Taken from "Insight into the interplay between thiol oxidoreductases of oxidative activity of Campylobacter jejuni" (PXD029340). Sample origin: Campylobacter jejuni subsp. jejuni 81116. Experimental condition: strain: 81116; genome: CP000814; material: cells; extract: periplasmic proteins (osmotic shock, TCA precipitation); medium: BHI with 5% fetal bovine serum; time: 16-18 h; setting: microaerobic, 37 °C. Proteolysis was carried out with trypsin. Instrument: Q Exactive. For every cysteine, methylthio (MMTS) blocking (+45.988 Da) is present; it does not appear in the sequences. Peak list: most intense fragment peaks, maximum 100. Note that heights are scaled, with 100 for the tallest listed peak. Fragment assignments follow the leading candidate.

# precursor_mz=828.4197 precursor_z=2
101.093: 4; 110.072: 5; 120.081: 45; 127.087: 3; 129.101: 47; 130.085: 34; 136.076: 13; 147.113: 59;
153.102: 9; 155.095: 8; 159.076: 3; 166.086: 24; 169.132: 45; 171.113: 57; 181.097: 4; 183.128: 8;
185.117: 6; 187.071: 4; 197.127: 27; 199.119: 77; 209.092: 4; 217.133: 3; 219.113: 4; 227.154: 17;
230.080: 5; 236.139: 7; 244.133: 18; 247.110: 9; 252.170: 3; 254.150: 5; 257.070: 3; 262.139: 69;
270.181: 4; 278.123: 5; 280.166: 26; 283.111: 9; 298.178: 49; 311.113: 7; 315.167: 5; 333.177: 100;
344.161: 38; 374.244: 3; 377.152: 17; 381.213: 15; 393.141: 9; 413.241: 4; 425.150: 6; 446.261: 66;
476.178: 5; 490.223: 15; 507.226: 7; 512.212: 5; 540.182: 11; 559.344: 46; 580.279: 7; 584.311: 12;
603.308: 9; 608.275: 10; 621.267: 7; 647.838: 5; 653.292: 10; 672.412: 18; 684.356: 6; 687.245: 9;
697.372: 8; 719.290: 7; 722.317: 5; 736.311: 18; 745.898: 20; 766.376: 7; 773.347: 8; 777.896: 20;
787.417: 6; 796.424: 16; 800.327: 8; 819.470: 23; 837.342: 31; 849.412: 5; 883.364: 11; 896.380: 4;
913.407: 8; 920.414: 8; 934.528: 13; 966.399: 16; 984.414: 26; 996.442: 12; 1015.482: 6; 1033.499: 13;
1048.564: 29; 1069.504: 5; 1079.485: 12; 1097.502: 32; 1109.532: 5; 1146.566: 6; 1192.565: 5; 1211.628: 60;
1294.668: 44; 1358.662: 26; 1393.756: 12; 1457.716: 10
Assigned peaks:
147.11: y1 +K
262.14: y2 +D
333.18: y3 +A
446.26: y4 +I
559.34: y5 +I
934.53: y8 +DFI
1048.56: y9 +N
1211.63: y10 +Y
1358.66: y11 +M(+15.99)
1457.72: y12 +V
777.90: y13^2 +P
298.18: b3 +TPV
608.28: b5 +M(+15.99)Y
722.32: b6 +N
837.34: b7 +D
984.41: b8 +F
1097.50: b9 +I
129.10: y1-H2O
130.09: y1-NH3
244.13: y2-H2O
315.17: y3-H2O
1294.67: y11-CH4SO
745.90: y13-CH4SO^2
181.10: b2-H2O
280.17: b3-H2O
381.21: b4-CH4SO
773.35: b7-CH4SO
920.41: b8-CH4SO
966.40: b8-H2O
1033.50: b9-CH4SO
1079.49: b9-H2O
1192.57: b10-H2O
171.11: a2
270.18: a3
580.28: a5
1069.50: a9
796.42: prec-CH4SO^2
159.08: internal AD-CO
169.13: internal PV-CO
187.07: internal AD
197.13: internal PV
247.11: internal VM(+15.99)
344.16: internal PVM(+15.99)
374.24: internal FII
393.14: internal YND
413.24: internal IIAD
425.15: internal M(+15.99)YN
507.23: internal PVM(+15.99)Y
621.27: internal PVM(+15.99)YN
120.08: immonium F
136.08: immonium Y
Rank 1: TPVM(+15.99)YNDFIIIADK 99%
Molecular formula: C76H118N16O23S
Monoisotopic mass: 1654.8276 Da
Matched intensity: 72%
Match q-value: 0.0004
Protein: Tungstate-binding protein TupA (tupA, Q0P885)
Position in protein: 92-105
Taxon: Campylobacter jejuni
Order not shown by the fragments: none